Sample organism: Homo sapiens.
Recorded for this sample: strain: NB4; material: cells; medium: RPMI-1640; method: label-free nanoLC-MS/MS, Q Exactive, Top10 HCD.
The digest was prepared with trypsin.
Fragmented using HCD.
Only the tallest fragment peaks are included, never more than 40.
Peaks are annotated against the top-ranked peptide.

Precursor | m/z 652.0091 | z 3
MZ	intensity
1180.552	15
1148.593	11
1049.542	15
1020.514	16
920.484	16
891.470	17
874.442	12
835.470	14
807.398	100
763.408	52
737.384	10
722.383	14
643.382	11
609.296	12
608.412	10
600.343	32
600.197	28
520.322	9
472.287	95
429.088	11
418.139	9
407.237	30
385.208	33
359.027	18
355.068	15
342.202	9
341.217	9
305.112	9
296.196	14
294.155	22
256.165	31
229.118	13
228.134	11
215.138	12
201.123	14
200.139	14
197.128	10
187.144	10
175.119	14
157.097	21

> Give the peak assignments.
175.119 -> y1 +R, 472.287 -> y4 +PSL, 600.343 -> y5 +Q, 763.408 -> y6 +Y, 891.470 -> y7 +Q, 1020.514 -> y8 +E, 1180.552 -> y9 +C[Carbamidomethyl], 215.138 -> b2 +LT, 228.134 -> y4-NH3++, 874.442 -> y7-NH3, 197.128 -> b2-H2O, 296.196 -> b3-H2O, 643.382 -> b6-H2O, 187.144 -> a2, 418.139 -> int(C[Carbamidomethyl]EQ)

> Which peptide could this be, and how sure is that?
1. LTVFTVLC[Carbamidomethyl]EQYQPSLR (0.99)

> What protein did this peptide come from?
Golgi to ER traffic protein 4 homolog (GET4, Q7L5D6), residues 252 to 267.